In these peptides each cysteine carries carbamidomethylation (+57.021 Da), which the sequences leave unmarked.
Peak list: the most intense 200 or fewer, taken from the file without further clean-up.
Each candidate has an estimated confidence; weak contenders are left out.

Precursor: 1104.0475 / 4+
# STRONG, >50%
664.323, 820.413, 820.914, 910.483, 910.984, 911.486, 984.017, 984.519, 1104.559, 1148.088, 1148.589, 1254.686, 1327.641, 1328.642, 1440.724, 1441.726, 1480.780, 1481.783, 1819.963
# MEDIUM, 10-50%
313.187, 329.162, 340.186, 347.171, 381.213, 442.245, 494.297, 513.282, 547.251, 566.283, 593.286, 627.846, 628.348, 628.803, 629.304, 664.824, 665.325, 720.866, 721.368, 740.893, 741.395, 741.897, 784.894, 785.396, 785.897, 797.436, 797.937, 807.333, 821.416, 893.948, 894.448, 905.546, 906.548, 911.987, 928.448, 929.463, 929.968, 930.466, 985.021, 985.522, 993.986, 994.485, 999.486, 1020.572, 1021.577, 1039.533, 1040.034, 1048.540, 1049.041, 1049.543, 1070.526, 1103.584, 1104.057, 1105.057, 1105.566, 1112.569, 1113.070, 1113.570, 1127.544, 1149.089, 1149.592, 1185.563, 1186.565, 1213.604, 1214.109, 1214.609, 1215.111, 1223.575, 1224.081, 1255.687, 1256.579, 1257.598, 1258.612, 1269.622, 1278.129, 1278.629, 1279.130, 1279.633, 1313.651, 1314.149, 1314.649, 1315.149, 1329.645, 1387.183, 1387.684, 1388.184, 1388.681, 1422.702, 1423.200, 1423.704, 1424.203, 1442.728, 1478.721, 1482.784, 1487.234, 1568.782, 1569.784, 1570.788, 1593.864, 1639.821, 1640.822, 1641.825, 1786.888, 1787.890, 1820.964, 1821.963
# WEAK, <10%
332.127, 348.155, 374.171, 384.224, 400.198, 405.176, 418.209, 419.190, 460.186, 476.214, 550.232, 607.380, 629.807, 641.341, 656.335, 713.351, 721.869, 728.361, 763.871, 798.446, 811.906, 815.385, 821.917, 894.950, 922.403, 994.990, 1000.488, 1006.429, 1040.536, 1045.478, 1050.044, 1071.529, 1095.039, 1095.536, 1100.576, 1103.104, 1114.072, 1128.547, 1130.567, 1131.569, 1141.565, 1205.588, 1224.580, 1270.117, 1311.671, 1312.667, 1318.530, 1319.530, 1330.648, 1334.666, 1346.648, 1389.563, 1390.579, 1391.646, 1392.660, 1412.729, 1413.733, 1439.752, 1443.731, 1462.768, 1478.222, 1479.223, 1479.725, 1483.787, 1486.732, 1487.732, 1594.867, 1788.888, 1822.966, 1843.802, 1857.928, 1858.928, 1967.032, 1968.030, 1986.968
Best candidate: AWALAQSGREDAAIQAFAEM(ox)AQDFPELPEPHNNLALLYAK
Est. probability: 99%
PTMs: oxidation on M20; Calculated monoisotopic mass: 4412.1536 Da; Error: +1.7 ppm; Matched intensity: 37%; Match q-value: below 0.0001; Protein: Tetratricopeptide repeat protein (BJN34_06400, A0A1U9UL86); Taxon: Cupriavidus necator; Neutral mass: 4412.161 Da
What each peak is: 313.187: internal LAQ | 329.162: b3 | 340.186: internal PEL | 347.171: internal QAF | 348.155: internal FAE | 374.171: internal FPE | 381.213: y3 | 384.224: internal ALAQ | 418.209: internal QAFA | 419.190: internal AFAE | 442.245: b4 | 494.297: y4 | 513.282: b5 | 566.283: internal PELPE | 593.286: b11(2+) | 607.380: y5 | 628.803: b12(2+) | 629.304: b12(2+) iso1 | 629.807: b12(2+) iso2 | 641.341: b6 | 664.323: b13(2+) | 664.824: b13(2+) iso1 | 665.325: b13(2+) iso2 | 720.866: b14(2+) | 721.368: b14(2+) iso1 | 721.869: b14(2+) iso2 | 784.894: b15(2+) | 785.396: b15(2+) iso1 | 785.897: b15(2+) iso2 | 811.906: b16-NH3(2+) | 820.413: b16(2+) | 820.914: b16(2+) iso1 | 821.416: b16(2+) iso2 | 821.917: b16(2+) iso3 | 893.948: b17(2+) | 894.448: b17(2+) iso1 | 894.950: b17(2+) iso2 | 905.546: y8 | 906.548: y8 iso1 | 929.463: b18(2+) | 929.968: b18(2+) iso1 | 930.466: b18(2+) iso2 | 993.986: b19(2+) | 994.485: b19(2+) iso1 | 994.990: b19(2+) iso2 | 1185.563: b11 | 1186.565: b11 iso1 | 1205.588: y21-NH3(2+) | 1327.641: b13 | 1328.642: b13 iso1 | 1329.645: b13 iso2 | 1330.648: b13 iso3 | 1412.729: a14 | 1413.733: a14 iso1 | 1422.702: b14-H2O | 1423.704: b14-H2O iso1 | 1440.724: b14 | 1441.726: b14 iso1 | 1442.728: b14 iso2 | 1443.731: b14 iso3 | 1462.768: y13-NH3 | 1478.222: y26-H2O(2+) | 1478.721: y26-H2O(2+) iso1 | 1479.223: y26-H2O(2+) iso2 | 1479.725: y26-H2O(2+) iso3 | 1568.782: b15 | 1569.784: b15 iso1 | 1570.788: b15 iso2 | 1639.821: b16 | 1640.822: b16 iso1 | 1641.825: b16 iso2 | 1786.888: b17 | 1787.890: b17 iso1 | 1788.888: b17 iso2 | 1857.928: b18 | 1858.928: b18 iso1 | 1986.968: b19

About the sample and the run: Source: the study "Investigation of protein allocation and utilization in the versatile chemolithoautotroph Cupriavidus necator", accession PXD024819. Organism: Cupriavidus necator H16. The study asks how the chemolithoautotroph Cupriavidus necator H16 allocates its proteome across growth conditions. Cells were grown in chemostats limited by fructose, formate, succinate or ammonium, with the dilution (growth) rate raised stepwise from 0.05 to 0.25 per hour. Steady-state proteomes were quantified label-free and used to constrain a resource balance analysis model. Bead-beating lysis in urea/TEAB, DTT reduction, chloroacetamide alkylation, Lys-C and trypsin digestion, SPE cleanup; nanoLC C18 (50 cm) 90 min gradient on Q Exactive HF, data-dependent top-8 acquisition, label-free. Digest: trypsin. Instrument used: Q Exactive HF. Fragmentation used: HCD.